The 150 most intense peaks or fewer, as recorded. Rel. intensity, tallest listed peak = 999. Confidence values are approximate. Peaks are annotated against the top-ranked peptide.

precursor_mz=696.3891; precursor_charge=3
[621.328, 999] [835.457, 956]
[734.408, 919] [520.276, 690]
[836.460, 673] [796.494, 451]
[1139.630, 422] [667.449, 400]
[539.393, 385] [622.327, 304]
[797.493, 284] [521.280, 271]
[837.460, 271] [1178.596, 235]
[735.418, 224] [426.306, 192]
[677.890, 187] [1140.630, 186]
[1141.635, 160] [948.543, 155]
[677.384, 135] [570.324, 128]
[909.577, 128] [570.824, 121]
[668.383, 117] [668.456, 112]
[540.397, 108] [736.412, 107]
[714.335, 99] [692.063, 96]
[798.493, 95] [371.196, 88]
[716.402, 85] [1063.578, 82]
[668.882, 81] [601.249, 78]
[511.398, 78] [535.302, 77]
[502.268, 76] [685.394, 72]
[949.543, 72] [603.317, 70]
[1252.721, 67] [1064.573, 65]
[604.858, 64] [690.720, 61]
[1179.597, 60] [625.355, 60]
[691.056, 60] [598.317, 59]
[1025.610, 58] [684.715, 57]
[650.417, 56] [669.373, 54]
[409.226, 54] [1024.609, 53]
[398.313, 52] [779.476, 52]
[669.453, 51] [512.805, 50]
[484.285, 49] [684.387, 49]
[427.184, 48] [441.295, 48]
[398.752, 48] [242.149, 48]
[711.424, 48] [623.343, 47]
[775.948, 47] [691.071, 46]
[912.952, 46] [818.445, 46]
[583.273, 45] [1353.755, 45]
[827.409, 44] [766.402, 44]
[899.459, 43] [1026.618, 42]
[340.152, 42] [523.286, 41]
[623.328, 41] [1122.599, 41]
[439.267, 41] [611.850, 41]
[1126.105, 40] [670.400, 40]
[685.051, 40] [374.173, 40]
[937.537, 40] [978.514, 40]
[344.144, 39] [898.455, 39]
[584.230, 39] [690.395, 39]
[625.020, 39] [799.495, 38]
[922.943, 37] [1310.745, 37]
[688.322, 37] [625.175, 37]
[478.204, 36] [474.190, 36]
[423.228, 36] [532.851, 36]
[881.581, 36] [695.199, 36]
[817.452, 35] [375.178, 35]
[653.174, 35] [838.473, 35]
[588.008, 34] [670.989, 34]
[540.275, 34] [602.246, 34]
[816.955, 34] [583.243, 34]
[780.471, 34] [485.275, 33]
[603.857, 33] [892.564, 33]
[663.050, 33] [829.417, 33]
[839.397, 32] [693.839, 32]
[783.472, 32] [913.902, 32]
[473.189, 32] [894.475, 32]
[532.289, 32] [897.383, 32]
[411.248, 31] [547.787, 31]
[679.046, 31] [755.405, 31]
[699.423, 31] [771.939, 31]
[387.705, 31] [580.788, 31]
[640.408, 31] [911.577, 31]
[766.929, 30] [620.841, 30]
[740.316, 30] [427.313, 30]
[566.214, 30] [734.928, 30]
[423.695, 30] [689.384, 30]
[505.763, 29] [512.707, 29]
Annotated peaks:
  242.149 internal LQ
  344.144 internal IDD
  371.196 internal LQE
  374.173 internal PFE
  398.313 a4
  398.752 b7^2
  409.226 y7-H2O^2
  423.228 y3
  426.306 b4
  427.313 b4 isotope
  473.189 internal EIDD
  502.268 y4-H2O
  511.398 a5
  512.805 b9^2
  520.276 y4
  521.280 y4 isotope
  523.286 y9-H2O^2
  532.289 y9^2
  539.393 b5
  540.397 b5 isotope
  570.324 b10^2
  570.824 b10^2 isotope
  580.788 y10-H2O^2
  603.317 y5-H2O
  621.328 y5
  622.327 y5 isotope
  623.328 y5 2nd isotope
  650.417 b6-NH3
  667.449 b6
  668.383 b12-H2O^2
  668.456 b6 isotope
  668.882 b12-H2O^2 isotope
  669.453 b6 2nd isotope
  677.384 b12^2
  677.890 b12^2 isotope
  690.395 p-H2O^3
  690.720 p-NH3^3
  691.056 p-NH3^3 isotope
  716.402 y6-H2O
  734.408 y6
  775.948 b14-NH3^2
  779.476 b7-NH3
  796.494 b7
  797.493 b7 isotope
  798.493 b7 2nd isotope
  799.495 b7 3rd isotope
  818.445 y7-NH3
  835.457 y7
  836.460 y7 isotope
  837.460 y7 2nd isotope
  881.581 a8
  892.564 b8-NH3
  909.577 b8
  948.543 y8
  949.543 y8 isotope
  1024.609 b9
  1025.610 b9 isotope
  1026.618 b9 2nd isotope
  1063.578 y9
  1064.573 y9 isotope
  1122.599 b10-NH3
  1139.630 b10
  1140.630 b10 isotope
  1141.635 b10 2nd isotope
  1178.596 y10
  1179.597 y10 isotope
  1252.721 b11
  1353.755 b12
Putative peptide: KLALLQEIDDLTLTPFEK (confidence 0.99)
Modified residues: none | Molecular formula: C96H159N21O30 | Intensity explained: 76% | Bond coverage: 12 of 17 | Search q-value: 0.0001 | Source protein: Large subunit GTPase 1 homolog (EDS130_LOCUS840, A0A813MTH5) | Measured neutral mass: 2086.145 Da | Residues whose order the peaks leave open: K1-L4, F16-K18

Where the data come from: The sample originates from Adineta vaga. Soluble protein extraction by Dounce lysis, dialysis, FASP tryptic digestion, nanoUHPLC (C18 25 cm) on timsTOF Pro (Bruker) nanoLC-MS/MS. Conditions of this sample: material: whole animal soluble protein extract. The digesting enzyme was trypsin. Instrument: timsTOF Pro.